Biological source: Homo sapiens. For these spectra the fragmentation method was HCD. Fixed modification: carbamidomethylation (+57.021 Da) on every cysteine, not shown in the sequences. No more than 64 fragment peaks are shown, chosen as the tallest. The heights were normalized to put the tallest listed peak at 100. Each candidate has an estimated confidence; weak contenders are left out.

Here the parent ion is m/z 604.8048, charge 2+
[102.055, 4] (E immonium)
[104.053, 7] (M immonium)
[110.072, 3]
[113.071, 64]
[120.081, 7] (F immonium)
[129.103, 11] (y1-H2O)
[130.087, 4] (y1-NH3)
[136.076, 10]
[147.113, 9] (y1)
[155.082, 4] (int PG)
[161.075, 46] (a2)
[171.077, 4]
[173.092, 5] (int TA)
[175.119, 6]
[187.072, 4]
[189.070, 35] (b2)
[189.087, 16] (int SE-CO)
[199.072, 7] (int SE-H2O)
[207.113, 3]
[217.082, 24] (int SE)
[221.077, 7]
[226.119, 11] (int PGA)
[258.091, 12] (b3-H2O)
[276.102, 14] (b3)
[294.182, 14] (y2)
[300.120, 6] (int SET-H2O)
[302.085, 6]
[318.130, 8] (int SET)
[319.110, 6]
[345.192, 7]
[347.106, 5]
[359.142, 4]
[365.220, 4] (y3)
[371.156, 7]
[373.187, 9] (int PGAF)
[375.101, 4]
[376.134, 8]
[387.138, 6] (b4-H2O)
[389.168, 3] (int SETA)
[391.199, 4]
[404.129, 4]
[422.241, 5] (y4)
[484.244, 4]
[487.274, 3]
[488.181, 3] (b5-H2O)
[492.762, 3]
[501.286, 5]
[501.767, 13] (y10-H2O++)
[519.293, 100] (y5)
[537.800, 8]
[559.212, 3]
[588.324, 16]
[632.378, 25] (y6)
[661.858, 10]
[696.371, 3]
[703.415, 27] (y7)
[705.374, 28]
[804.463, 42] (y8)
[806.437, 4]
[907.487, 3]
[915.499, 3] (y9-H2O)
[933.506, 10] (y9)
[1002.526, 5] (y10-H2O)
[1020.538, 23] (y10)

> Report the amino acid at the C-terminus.
It is lysine (K).

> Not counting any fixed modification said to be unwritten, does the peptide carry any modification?
No.

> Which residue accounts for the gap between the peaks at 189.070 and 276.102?
The peaks are 87.032 apart, matching serine (S) with residue mass 87.032.

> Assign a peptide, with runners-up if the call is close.
GMSETALPGAFK (confidence 99%)